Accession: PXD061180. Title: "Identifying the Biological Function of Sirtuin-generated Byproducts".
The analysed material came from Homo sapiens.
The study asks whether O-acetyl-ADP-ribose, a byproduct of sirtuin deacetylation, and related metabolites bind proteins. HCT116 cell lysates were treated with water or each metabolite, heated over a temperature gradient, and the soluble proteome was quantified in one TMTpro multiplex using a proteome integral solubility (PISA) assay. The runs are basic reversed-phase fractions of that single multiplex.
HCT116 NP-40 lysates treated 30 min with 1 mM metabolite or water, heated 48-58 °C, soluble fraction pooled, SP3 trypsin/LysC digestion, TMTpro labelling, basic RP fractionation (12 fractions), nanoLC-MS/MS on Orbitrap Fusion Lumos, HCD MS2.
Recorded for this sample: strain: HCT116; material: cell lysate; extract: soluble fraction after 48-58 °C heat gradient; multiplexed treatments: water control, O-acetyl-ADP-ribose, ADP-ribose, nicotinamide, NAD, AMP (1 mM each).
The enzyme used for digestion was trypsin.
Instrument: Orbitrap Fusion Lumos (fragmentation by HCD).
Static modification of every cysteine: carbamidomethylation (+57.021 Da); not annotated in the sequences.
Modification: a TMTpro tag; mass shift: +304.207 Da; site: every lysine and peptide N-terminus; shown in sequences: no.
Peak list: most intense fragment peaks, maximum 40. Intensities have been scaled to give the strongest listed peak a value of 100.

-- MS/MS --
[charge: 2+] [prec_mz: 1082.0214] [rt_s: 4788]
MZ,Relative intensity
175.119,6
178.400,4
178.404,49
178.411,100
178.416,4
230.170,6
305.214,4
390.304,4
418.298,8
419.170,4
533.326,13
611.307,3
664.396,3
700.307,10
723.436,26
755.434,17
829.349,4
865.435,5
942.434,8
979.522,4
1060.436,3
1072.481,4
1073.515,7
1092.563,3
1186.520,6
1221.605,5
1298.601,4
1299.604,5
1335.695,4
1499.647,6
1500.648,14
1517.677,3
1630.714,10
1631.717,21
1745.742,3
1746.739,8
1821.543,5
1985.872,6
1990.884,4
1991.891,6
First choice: LDNW(diox)LNELETYCTR
Confidence in the match: probable
Molecular formula: C87[13C]7H144N22[15N]2O32S
Bond coverage: 8 of 13
From protein: Ras-related protein Rab-18 (RAB18, Q9NP72)
Measured neutral mass: 2162.028 Da
Explained peaks: b2 = 533.33 | y5 = 700.31 | y12 = 1630.71 | b1 = 418.30 | y7 = 942.43 | p-NH3²⁺ = 1073.52 | y1 = 175.12 | y11-NH3 = 1499.65 | b7 = 1221.61 | y10 M+1 = 1299.60 | b4 = 865.44 | y10 = 1298.60 | a1 = 390.30 | intact tag = 305.21 | y3-NH3 = 419.17 | y6 = 829.35 | b6 = 1092.56 | y13 = 1745.74